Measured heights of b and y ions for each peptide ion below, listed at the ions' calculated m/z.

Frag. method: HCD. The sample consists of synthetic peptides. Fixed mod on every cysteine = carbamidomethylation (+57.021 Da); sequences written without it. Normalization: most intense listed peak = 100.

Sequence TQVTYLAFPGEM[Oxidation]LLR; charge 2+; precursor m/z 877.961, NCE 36
175.119, 14 <y1>
230.114, 100 <b2>
288.203, 3 <y2>
329.182, 17 <b3>
401.287, 4 <y3>
416.223, 2 <y7++>
430.230, 6 <b4>
548.323, 4 <y4>
706.377, 1 <b6>
734.387, 2 <y6>
777.414, 1 <b7>
831.439, 27 <y7>
978.508, 12 <y8>
1049.545, 16 <y9>
1162.629, 8 <y10>
1325.692, 4 <y11>
1426.740, 4 <y12>
1525.808, 2 <y13>

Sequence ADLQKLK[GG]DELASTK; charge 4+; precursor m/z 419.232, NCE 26
147.113, 32 <y1>
168.100, 5 <y3++>
187.071, 19 <b2>
203.618, 8 <y4++>
248.160, 25 <y2>
300.155, 17 <b3>
335.193, 88 <y3>
406.230, 100 <y4>
428.214, 9 <b4>
496.619, 10 <y12+++>
513.783, 9 <b8++>
519.314, 11 <y5>
578.304, 78 <b9++>
623.854, 15 <y10++>
634.846, 7 <b10++>
670.364, 11 <b11++>
687.883, 16 <y11++>
763.383, 7 <y7>

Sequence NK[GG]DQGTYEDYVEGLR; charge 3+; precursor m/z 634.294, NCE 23
175.119, 9 <y1>
287.171, 8 <y5++>
288.203, 4 <y2>
345.224, 45 <y3>
357.188, 20 <b2>
368.703, 10 <y6++>
379.675, 6 <b6++>
426.217, 4 <y7++>
461.207, 10 <b7++>
472.215, 6 <b3>
474.267, 100 <y4>
490.738, 5 <y8++>
525.728, 14 <b8++>
572.269, 16 <y9++>
573.336, 90 <y5>
583.241, 37 <b9++>
600.274, 9 <b4>
622.793, 1 <y10++>
657.295, 8 <b5>
664.773, 21 <b10++>
714.307, 10 <b11++>
715.333, 3 <y12++>
736.399, 40 <y6>
758.343, 33 <b6>
772.847, 4 <y13++>
778.829, 3 <b12++>
807.339, 2 <b13++>
851.426, 65 <y7>
893.916, 2 <y14++>
921.406, 18 <b7>
980.468, 31 <y8>
1050.449, 7 <b8>
1143.532, 10 <y9>
1165.476, 19 <b9>
1301.601, 1 <y11>
1328.539, 8 <b10>

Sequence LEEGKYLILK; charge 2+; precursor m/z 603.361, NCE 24
147.113, 53 <y1>
243.134, 86 <b2>
260.197, 39 <y2>
372.177, 18 <b3>
373.281, 12 <y3>
482.297, 67 <y8++>
546.819, 50 <y9++>
649.428, 19 <y5>
833.440, 18 <b7>
834.545, 46 <y7>
946.524, 52 <b8>
963.587, 100 <y8>
1059.609, 36 <b9>
1092.630, 13 <y9>

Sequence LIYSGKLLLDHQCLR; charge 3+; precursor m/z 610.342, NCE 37
175.119, 32 <y1>
227.175, 41 <b2>
288.203, 4 <y2>
357.179, 13 <y5++>
414.693, 5 <y6++>
448.234, 19 <y3>
471.235, 7 <y7++>
527.777, 11 <y8++>
576.292, 34 <y4>
584.319, 16 <y9++>
648.366, 11 <y10++>
662.387, 14 <b6>
676.877, 24 <y11++>
713.351, 100 <y5>
720.393, 36 <y12++>
775.471, 8 <b7>
801.925, 37 <y13++>
828.378, 61 <y6>
858.467, 6 <y14++>
941.462, 71 <y7>
1054.546, 75 <y8>
1167.630, 50 <y9>
1352.747, 3 <y11>